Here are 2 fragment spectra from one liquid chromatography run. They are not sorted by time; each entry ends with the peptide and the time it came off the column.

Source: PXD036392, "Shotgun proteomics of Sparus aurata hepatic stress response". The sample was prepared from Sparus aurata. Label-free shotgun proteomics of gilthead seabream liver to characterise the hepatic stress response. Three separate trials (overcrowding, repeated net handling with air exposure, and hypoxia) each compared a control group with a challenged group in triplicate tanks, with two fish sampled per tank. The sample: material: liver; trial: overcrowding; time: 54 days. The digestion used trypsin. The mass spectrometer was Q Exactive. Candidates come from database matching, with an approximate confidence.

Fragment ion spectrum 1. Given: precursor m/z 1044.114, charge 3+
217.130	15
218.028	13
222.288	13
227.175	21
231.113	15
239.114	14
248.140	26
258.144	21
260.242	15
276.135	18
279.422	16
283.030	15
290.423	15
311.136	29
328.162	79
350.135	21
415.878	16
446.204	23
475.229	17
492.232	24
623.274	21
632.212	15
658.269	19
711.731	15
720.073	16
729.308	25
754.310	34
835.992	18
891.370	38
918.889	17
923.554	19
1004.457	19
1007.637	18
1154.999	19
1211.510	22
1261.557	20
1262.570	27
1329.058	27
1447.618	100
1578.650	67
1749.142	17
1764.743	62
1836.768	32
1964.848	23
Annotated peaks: 248.14 (int. QF-CO), 258.14 (y2-H2O), 276.14 (int. QF), 311.14 (b3-NH3), 328.16 (b3), 350.14 (int. YAD), 475.23 (b4), 492.23 (y4), 623.27 (y5), 754.31 (y6), 891.37 (y7), 1004.46 (y8), 1211.51 (y21(2+)), 1261.56 (y10), 1262.57 (y10 iso1), 1447.62 (y12), 1578.65 (y13), 1764.74 (y14), 1964.85 (y16)
Candidate sequences:
1) AQQFYADAAEAEAWMGEQELHMMSEEK 99%
RT (min): 142.5

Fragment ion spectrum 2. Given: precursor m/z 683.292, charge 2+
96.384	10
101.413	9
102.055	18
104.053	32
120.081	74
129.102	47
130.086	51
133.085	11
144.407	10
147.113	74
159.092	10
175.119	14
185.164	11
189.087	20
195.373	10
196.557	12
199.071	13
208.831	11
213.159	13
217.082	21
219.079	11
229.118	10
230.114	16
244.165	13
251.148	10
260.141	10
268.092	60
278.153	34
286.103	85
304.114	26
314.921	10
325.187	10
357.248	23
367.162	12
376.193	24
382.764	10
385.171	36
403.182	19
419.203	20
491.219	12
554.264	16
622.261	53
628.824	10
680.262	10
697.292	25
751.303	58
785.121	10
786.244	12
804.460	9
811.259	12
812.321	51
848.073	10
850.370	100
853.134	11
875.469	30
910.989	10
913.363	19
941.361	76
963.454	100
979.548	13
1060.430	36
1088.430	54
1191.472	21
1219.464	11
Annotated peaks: 102.06 (E immonium), 104.05 (M immonium), 120.08 (F immonium), 129.10 (y1-H2O), 130.09 (y1-NH3), 147.11 (y1), 260.14 (y2-H2O), 278.15 (y2), 419.20 (b3), 554.26 (y4), 680.26 (b5-NH3), 697.29 (b5), 812.32 (b6), 913.36 (a7), 941.36 (b7), 1060.43 (a8), 1088.43 (b8), 1191.47 (y9-H2O), 1219.46 (b9)
Candidate sequences:
1) RFDYDDEFMK 99%
RT (min): 68.1